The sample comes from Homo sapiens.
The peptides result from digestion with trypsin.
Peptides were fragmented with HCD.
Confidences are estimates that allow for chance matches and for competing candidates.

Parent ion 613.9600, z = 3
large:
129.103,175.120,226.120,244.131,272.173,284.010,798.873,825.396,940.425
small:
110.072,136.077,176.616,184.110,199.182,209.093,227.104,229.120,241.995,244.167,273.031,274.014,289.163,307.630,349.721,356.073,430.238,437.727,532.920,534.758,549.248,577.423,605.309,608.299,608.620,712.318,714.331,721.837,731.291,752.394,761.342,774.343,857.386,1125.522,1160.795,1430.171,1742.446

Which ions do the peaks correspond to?
| m/z | ion |
|---|---|
| 798.873 | y14^2 |
| 244.131 | b2 |
| 175.120 | y1 |
| 940.425 | y7 |
| 226.120 | b2-18 |
| 825.396 | y6 |
| 549.248 | y4 |
| 289.163 | y2 |
| 712.318 | y5 |
| 532.920 | y14^3 |
| 229.120 | internal-DL |
| 721.837 | y12^2 |
| 136.077 | imm Y |
| 534.758 | y8^2 |
| 227.104 | b2-17 |

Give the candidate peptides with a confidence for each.
KDPGSTEGKDLYMENR
P(correct): 0.99